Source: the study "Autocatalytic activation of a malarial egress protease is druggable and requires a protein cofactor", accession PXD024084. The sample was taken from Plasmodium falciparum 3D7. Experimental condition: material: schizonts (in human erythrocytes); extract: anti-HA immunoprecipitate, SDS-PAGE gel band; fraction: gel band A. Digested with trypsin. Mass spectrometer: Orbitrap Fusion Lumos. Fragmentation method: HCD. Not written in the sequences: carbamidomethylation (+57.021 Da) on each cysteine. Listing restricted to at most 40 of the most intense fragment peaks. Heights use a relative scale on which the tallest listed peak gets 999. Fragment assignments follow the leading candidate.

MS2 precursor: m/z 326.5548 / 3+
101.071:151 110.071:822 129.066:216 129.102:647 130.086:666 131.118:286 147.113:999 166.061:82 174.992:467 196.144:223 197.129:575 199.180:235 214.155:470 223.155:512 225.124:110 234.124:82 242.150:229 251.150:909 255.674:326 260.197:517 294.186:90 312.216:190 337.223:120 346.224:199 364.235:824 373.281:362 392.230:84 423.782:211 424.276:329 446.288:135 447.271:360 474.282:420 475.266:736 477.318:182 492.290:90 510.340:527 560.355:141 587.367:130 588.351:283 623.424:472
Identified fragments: y1 at 147.11, y2 at 260.20, y3 at 373.28, y4 at 510.34, y4^2 at 255.67, y5 at 623.42, y5^2 at 312.22, b2 at 242.15, y1-H2O at 129.10, y1-NH3 at 130.09, y7-NH3^2 at 424.28, b2-NH3 at 225.12, b3-H2O at 337.22, b5-H2O at 587.37, b5-NH3 at 588.35, b5-H2O^2 at 294.19, a2 at 214.16, internal-LH-CO at 223.16, internal-LH at 251.15, internal-ILH at 364.24, internal-ILHI at 477.32, internal-QILH at 492.29, Imm-Q at 101.07, Imm-H at 110.07
Shortlist:
  IQILHILK (90%)
  QIILHILK (5%)
These differ by one swap of neighbours.
PTMs: none
Elemental formula: C47H84N12O10
Mass error: -0.8 ppm
Explained intensity: 69%
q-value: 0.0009